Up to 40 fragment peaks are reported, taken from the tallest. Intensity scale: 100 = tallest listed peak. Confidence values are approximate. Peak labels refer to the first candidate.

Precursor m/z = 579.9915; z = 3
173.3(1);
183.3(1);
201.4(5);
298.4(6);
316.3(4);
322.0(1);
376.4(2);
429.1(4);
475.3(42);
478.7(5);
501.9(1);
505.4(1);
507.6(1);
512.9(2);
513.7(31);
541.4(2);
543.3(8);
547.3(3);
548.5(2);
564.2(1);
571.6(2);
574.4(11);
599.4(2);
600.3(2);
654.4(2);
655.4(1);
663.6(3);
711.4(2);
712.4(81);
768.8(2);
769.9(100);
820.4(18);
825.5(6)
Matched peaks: b2 201.4; b3-H2O 298.4; b3 316.3; y5++ 429.1; y10+++ 475.3; y6++ 478.7; y11+++ 513.7; y7++ 543.3; y12+++ 547.3; parent-H2O+++ 574.4; y8++ 599.4; y9++ 663.6; y10++ 712.4; y11++ 769.9; y12++ 820.4
ID: VTDPQLEVTLHEK(+229.16)
Chance of being right: 0.99
Modified residues: a TMT 6/10/11-plex tag on K13; Calculated monoisotopic mass: 1736.9512 Da; Precursor mass error: +0.9 ppm; Bonds covered: 8 of 12; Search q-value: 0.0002; Organism: Mus musculus; Order taken from the database: T9-K13

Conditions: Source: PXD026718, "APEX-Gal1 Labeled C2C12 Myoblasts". Material from Mus musculus was analysed. Sample conditions: strain: C2C12; material: myoblast cells; treatment: APEX-galectin-1 proximity labeling; extract: streptavidin enrichment of biotinylated proteins. The digestion used trypsin. Acquisition details: instrument Orbitrap Fusion, fragmentation CID. MS2 resolution: low (0.5 m/z tolerance).